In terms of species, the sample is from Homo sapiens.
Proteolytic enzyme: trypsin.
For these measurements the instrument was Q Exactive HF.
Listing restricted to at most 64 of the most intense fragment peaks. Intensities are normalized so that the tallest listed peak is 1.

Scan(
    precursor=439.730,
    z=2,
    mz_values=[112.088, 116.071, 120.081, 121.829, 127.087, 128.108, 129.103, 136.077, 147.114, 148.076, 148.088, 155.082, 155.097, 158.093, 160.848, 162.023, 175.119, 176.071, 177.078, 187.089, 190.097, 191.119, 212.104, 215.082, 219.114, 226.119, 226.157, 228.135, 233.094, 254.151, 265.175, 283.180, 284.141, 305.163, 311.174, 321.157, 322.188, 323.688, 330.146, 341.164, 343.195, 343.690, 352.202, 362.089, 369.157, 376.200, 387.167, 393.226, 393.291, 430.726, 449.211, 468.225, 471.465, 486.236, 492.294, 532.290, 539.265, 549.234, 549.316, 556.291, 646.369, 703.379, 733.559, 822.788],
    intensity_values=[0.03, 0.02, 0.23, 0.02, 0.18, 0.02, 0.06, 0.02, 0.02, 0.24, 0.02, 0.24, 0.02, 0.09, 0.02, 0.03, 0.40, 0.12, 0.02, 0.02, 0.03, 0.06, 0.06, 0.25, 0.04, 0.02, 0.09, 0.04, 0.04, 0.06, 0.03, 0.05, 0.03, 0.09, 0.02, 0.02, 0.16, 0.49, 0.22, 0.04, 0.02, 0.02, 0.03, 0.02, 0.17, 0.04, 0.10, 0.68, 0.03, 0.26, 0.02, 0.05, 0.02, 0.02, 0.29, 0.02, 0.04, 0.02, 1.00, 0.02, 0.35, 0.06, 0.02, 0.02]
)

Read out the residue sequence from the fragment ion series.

For the precursor at m/z 439.730 in charge state 2+, the neutral mass is 877.445 Da.

Take water plus a proton (19.018) as the start and read the y series from the C-terminus:
y1 175.119: +156.101 = R
y2 322.188: +147.069 = F
y3 393.226: +71.038 = A
y4 492.294: +99.068 = V
y5 549.316: +57.022 = G
y6 646.369: +97.053 = P
From: last y ion; to: whole peptide (MH+); difference: 232.08 = a gap (could be M + T, in either order)

b ladder, starting at 1.007 for a proton, read from the N-terminus:
b1 176.071: +175.064 = F with the terminal +27.99
b2 233.094: +57.023 = G
b3 330.146: +97.052 = P
b4 387.167: +57.021 = G
b5 486.236: +99.069 = V
Step from the final b ion to the whole peptide (MH+ - H2O): 374.21 = a gap of unknown composition

The assignment is [Formyl]-FGPGVAFR, and calculation gives its mass as 877.445 Da.

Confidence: fairly confident
Ions assigned: imm(R-NH3) 112.09 | imm(F) 120.08 | internal GP-CO 127.09 | a1 148.08 | internal GP 155.08 | y1-NH3 158.09 | y1 175.12 | b1 176.07 | internal AF-CO 191.12 | internal GPG 212.10 | b2-H2O 215.08 | internal AF 219.11 | internal GVA 228.14 | b2 233.09 | internal PGV 254.15 | y2-NH3 305.16 | internal GPGV 311.17 | y2 322.19 | y6 2+ 323.69 | b3 330.15 | y7 2+ 352.20 | b4-H2O 369.16 | y3-NH3 376.20 | b4 387.17 | y3 393.23 | precursor-H2O 2+ 430.73 | b5-H2O 468.23 | b5 486.24 | y4 492.29 | y5-NH3 532.29 | b6-H2O 539.27 | y5 549.32 | y6 646.37